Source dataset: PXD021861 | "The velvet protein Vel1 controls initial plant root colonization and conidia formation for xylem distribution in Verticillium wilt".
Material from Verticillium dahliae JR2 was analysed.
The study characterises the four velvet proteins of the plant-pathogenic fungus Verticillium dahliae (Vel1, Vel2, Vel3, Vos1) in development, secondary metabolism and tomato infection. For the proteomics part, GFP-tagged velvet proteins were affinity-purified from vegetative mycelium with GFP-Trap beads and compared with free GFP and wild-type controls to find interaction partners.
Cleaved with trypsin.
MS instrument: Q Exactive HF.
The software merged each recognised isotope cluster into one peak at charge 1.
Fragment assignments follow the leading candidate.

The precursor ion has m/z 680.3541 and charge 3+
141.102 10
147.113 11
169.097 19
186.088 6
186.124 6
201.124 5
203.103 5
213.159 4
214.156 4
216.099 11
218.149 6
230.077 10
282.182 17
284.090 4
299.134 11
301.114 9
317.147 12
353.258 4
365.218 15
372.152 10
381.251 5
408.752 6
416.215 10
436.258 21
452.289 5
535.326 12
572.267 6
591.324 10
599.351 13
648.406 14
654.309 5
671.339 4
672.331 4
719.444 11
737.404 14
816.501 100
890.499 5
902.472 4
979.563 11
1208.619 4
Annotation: y8 816.501; y4 436.258; PA internal 169.097; PAL internal 282.182; y3 365.218; y6 648.406; b3 317.147; y5 535.326; b3-H2O 299.134; y9 979.563; TN internal 216.099; y7 719.444; y1 147.113; AAND internal 372.152; b4 416.215; ND internal 230.077; PA-CO internal 141.102; AND internal 301.114; y8^2 408.752; AN internal 186.088; y2 218.149; b6-H2O 572.267; PALVA internal 452.289; PALV internal 381.251; b2 203.103; y2-NH3 201.124; b7-H2O 671.339; y11 1208.619; LV internal 213.159; b7-NH3 672.331
Peptide: TTNVSSVAANDYPALVAFAK, probability 99%
Modifications: none
Chemical formula: C91H143N23O30
Calculated monoisotopic mass: 2038.0371 Da
Precursor mass error: +1.6 ppm
Intensity explained: 84%
Bonds covered: 13 of 19
Observed mass: 2038.040 Da